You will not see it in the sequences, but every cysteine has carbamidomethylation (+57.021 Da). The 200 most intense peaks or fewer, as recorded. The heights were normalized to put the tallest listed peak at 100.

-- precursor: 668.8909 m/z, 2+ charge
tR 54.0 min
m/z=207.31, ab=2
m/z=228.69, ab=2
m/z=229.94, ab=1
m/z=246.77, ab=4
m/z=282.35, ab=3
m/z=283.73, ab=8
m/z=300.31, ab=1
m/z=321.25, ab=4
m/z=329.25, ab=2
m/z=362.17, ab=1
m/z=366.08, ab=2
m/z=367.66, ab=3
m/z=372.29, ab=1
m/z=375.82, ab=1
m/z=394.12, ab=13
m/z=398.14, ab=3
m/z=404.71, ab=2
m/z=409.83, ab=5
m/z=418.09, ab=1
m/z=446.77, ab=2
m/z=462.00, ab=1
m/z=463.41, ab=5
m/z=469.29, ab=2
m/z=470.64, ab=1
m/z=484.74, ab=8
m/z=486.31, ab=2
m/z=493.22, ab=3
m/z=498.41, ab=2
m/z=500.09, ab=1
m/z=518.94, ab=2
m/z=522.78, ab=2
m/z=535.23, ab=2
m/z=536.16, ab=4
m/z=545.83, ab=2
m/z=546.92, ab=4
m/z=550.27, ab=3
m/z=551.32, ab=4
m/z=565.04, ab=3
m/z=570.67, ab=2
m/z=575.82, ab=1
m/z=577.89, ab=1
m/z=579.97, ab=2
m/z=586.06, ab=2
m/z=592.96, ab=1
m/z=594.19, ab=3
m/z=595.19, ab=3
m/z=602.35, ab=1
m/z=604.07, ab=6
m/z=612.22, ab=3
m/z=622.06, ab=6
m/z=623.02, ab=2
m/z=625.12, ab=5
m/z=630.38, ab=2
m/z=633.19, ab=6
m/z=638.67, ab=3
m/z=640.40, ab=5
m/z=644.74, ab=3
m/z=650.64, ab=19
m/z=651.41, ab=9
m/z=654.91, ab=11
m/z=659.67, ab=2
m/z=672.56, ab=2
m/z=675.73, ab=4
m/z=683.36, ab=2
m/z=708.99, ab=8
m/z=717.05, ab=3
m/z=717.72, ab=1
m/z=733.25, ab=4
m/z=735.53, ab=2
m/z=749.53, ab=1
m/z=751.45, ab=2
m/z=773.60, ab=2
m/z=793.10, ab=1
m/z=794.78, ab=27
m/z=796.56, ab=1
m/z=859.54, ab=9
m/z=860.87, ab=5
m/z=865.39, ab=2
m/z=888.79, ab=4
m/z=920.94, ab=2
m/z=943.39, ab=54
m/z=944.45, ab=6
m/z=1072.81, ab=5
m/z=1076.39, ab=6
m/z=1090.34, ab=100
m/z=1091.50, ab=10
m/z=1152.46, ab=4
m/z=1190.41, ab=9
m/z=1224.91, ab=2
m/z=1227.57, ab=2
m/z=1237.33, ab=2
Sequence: VM[Oxidation]FPLIFVLNK, strong, 95%
Formula: C66H105N13O14S
Monoisotopic mass: 1335.7625 Da
Error: +3.6 ppm
Backbone bonds with an ion: 6 of 10
From protein: CBS domain containing-hemolysin-like protein (C8U37_10130, A0A2T5IQU8)
Residues: 149-159
Neutral mass: 1335.767 Da
Peak annotations: b2 246.77; a3 366.08; b3 394.12; b5 604.07; precursor-H2O^2 659.67; b6 717.05; y6 733.25; y8 943.39; y8 isotope 944.45; b9 1076.39; y9 1090.34; y9 isotope 1091.50; b10 1190.41

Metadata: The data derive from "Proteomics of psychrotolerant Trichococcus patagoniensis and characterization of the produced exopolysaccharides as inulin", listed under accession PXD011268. This sample is of Trichococcus patagoniensis origin. Experimental condition: strain: DSM 18806T; material: cells; treatment: growth at 30 °C; extract: French press lysate, in-gel tryptic digest; fraction: gel slice b. The protein sample was treated with trypsin for digestion. Instrument: LTQ Orbitrap; fragmentation: CID. Fragment tolerance: 0.5 m/z.